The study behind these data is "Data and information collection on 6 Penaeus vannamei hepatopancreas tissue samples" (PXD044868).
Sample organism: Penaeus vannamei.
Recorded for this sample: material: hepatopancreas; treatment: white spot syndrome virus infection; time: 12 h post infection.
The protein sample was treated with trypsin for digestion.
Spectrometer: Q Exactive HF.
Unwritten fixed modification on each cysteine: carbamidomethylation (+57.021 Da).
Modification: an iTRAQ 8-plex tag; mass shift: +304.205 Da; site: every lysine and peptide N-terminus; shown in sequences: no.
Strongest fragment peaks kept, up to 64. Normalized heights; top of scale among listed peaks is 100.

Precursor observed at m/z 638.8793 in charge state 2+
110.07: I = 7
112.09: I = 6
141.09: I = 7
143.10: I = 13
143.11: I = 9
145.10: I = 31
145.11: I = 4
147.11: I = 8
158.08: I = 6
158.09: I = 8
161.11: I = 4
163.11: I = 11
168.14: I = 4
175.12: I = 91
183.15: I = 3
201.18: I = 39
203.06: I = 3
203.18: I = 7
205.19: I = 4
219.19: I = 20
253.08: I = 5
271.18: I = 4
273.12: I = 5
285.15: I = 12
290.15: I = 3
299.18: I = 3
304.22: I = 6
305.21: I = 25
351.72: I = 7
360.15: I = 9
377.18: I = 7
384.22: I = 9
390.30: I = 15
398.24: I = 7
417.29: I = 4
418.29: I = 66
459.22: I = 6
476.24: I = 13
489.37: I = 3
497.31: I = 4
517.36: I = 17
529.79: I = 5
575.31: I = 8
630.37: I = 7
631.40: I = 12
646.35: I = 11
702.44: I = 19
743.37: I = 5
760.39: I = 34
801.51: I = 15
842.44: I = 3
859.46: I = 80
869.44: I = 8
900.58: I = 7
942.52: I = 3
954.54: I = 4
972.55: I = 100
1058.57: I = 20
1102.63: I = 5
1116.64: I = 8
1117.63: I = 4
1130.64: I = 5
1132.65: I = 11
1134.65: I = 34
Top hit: IVNAVVSDR
Estimated confidence: secure, 99%
Mods: only the fixed ones
Theoretical neutral mass: 1275.7454 Da
Mass error: -1.0 ppm
Intensity explained: 52%
Backbone bonds with an ion: 8 of 8
What each peak is: Imm-R-NH3 at 112.09, y1-NH3 at 158.09, y1 at 175.12, int. SD at 203.06, y2-NH3 at 273.12, int. VNA at 285.15, y2 at 290.15, y3-NH3 at 360.15, y3 at 377.18, int. VNAV at 384.22, a1 at 390.30, b1 at 418.29, y4-NH3 at 459.22, y4 at 476.24, a2 at 489.37, b2 at 517.36, y5 at 575.31, precursor-NH3++ at 630.37, b3 at 631.40, y6 at 646.35, b4 at 702.44, y7-NH3 at 743.37, y7 at 760.39, b5 at 801.51, y8-NH3 at 842.44, y8 at 859.46, b6 at 900.58, b8 at 1102.63